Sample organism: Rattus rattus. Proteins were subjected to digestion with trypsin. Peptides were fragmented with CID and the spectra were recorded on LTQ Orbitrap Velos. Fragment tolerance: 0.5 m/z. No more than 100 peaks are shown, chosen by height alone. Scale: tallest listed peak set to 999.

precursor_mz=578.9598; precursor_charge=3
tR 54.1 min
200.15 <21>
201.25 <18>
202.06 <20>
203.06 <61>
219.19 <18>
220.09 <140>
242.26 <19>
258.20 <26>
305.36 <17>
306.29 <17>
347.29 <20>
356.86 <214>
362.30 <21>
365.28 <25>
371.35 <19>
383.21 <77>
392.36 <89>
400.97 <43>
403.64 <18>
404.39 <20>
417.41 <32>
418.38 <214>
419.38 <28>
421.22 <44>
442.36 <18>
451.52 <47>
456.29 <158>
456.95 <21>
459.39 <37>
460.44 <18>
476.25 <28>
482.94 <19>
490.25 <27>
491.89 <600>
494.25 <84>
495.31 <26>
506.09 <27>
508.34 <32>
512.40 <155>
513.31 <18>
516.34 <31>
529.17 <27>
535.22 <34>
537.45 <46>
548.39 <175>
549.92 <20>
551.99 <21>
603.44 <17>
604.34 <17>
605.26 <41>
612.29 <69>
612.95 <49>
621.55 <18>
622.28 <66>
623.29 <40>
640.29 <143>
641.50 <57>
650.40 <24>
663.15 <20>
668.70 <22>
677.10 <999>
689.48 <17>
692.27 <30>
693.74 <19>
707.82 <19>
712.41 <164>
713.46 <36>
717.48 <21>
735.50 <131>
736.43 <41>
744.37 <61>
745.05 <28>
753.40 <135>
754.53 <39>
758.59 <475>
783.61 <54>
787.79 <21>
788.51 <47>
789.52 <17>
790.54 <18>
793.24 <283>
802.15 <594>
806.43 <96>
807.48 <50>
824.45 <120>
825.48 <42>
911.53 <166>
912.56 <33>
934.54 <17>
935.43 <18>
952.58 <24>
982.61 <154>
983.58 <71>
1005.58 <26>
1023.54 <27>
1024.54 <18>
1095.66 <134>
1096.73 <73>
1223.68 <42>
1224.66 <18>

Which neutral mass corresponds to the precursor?
The expression (m/z − 1.00728) × 3 evaluates to 1733.858 Da.

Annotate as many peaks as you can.
677.10 b9^2
491.89 b6^2
802.15 b11^2
758.59 b10^2
793.24 b11-H2O^2
418.38 b1
356.86 b3^2
548.39 b7^2
911.53 b5
712.41 b3
456.29 b5^2
512.40 y4 or y9^2
982.61 b6
640.29 y5
220.09 y2
753.40 y6
1095.66 b7
824.45 y7
806.43 y7-H2O
392.36 b4^2
494.25 y4-H2O
383.21 y3
1096.73 b7+i
983.58 b6+i
622.28 y5-H2O
783.61 b4
807.48 y7-H2O+i
537.45 a2
825.48 y7+i
1223.68 b8
754.53 y6+i
713.46 b3+i
912.56 b5+i
419.38 b1+i
1023.54 y9
365.28 y3-H2O
952.58 y8
1224.66 b8+i
1024.54 y9+i

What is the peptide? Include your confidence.
[iTRAQ8plex]-LFM[Oxidation]AQALQEYSN (0.99)

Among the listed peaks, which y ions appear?
y2, y3, y5, y6, y7, y8 and y9.